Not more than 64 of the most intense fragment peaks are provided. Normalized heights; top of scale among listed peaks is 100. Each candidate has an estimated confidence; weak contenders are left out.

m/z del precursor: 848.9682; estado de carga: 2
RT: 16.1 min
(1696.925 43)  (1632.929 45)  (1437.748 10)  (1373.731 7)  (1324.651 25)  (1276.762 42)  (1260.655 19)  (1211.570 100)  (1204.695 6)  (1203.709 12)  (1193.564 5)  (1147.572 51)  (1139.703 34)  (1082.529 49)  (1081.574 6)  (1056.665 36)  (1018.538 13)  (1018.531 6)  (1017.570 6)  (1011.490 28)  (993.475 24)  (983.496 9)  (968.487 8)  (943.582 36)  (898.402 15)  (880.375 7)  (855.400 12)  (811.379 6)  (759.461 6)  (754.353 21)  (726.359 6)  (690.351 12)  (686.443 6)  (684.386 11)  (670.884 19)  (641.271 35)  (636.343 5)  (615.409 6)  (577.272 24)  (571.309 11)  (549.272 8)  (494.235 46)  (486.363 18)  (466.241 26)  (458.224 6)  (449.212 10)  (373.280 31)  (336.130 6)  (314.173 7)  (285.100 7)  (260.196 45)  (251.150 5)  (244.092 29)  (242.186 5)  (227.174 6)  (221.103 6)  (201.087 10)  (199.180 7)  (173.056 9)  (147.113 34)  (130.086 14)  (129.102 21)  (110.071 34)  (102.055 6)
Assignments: 147.11 [y1], 260.20 [y2], 373.28 [y3], 486.36 [y4], 615.41 [y5], 686.44 [y6], 943.58 [y9], 1056.67 [y10], 1203.71 [y11], 670.88 [y12++], 173.06 [b2], 244.09 [b3], 494.24 [b5], 641.27 [b6], 754.35 [b7], 811.38 [b8], 898.40 [b9], 1011.49 [b10], 1082.53 [b11], 1211.57 [b12], 1324.65 [b13], 1437.75 [b14], 129.10 [y1-H2O], 130.09 [y1-NH3], 242.19 [y2-H2O], 1139.70 [y11-CH4SO], 1276.76 [y12-CH4SO], 577.27 [b6-CH4SO], 993.48 [b10-H2O], 1018.53 [b11-CH4SO], 1147.57 [b12-CH4SO], 1193.56 [b12-H2O], 1260.66 [b13-CH4SO], 466.24 [a5], 726.36 [a7], 983.50 [a10], 1696.93 [precursor], 199.18 [internal IL-CO], 201.09 [internal AE], 227.17 [internal IL], 251.15 [internal LH], 285.10 [internal HM(ox)], 314.17 [internal LAE], 102.06 [imm E], 110.07 [imm H]
Possible identities:
#1 DGALHM(ox)IGSLAEILLK (confidence 0.99)
Modified residues: oxidation on M6
Molecular formula: C75H129N19O23S
Precursor error: -0.6 ppm
Intensity explained: 84%
Bonds covered: 14 of 15
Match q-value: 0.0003

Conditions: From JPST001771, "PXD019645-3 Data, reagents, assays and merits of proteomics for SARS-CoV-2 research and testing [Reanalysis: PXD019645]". Sample conditions: material: cells. The protease here was trypsin. Which instrument? Orbitrap Fusion Lumos.